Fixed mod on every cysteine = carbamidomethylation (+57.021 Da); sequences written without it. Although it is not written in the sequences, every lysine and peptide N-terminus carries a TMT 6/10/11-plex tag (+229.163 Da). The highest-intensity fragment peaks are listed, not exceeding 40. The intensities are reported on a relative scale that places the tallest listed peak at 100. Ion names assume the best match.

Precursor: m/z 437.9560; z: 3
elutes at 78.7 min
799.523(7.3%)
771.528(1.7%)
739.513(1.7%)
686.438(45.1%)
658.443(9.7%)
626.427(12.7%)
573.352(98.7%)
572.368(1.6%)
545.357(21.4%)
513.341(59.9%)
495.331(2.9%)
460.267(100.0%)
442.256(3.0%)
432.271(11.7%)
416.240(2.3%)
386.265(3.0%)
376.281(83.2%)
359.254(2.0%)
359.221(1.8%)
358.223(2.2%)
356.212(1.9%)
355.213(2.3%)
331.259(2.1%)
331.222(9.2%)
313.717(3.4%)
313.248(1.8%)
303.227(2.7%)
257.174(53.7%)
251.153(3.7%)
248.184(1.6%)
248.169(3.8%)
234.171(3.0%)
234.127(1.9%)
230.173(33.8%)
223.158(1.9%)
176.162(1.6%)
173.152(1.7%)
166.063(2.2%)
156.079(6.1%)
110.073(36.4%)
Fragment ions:
- b2, 460.27
- b3, 573.35
- y1, 376.28
- y2, 513.34
- y2 2+, 257.17
- b4, 686.44
- imm(H), 110.07
- whole tag, 230.17
- a3, 545.36
- y3, 626.43
- a2, 432.27
- a4, 658.44
- b1, 331.22
- b5, 799.52
- int LH, 251.15
- y3 2+, 313.72
- b2-H2O, 442.26
- y2-H2O, 495.33
- a1, 303.23
- y1-NH3, 359.25
- int LH-CO, 223.16
- y4, 739.51
- a5, 771.53
Peptide matches:
1) TELLLHK: 0.99
Formula: C55[13C]8H108N12[15N]2O15 | Precursor error: +10.2 ppm | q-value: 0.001 | Protein's organism: Desulfitobacterium hafniense

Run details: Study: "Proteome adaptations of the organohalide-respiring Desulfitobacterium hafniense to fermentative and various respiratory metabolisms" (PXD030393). This one is from Desulfitobacterium hafniense DCB-2. The sample: strain: DCB-2; material: cells; extract: OFF-Gel peptide fraction; fraction: 10. Enzymatic digestion was performed using trypsin. How were the spectra acquired? On Orbitrap Fusion Lumos, using HCD.